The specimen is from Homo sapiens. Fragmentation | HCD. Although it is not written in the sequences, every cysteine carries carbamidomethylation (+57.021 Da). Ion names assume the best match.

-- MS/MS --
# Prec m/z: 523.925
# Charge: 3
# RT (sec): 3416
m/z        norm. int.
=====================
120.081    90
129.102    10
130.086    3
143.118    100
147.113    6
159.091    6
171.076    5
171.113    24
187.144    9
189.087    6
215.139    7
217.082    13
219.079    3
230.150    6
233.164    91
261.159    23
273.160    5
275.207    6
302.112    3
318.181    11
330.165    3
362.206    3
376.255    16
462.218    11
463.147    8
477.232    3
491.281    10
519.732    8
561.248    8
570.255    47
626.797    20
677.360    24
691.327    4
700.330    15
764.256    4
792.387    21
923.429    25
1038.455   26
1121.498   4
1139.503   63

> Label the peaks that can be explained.
147.113 [y1 +K], 275.207 [y2 +K], 376.255 [y3 +T], 491.281 [y4 +D], 677.360 [y5 +W], 792.387 [y6 +D], 923.429 [y7 +M], 462.218 [y7(2+)], 1038.455 [y8 +D], 519.732 [y8(2+)], 1139.503 [y9 +T], 570.255 [y9(2+)], 626.797 [y10(2+) +I], 700.330 [y11(2+) +F], 171.113 [b2 +GL], 318.181 [b3 +F], 129.102 [y1-H2O], 130.086 [y1-NH3], 1121.498 [y9-H2O], 561.248 [y9-H2O(2+)], 691.327 [y11-H2O(2+)], 143.118 [a2], 187.144 [internal-IT-CO], 189.087 [internal-TD-CO], 215.139 [internal-IT], 217.082 [internal-TD], 230.150 [internal-TK], 233.164 [internal-LF-CO], 261.159 [internal-LF], 302.112 [internal-DW], 330.165 [internal-ITD], 362.206 [internal-FIT], 463.147 [internal-TDMD], 477.232 [internal-FITD], 120.081 [imm. F], 159.091 [imm. W]

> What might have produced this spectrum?
GLFITDMDWDTKK
Confidence in the match: 99%

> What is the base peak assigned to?
That peak, m/z 143.118, is a2: the first 2 residues (GL), charge 1+, minus CO.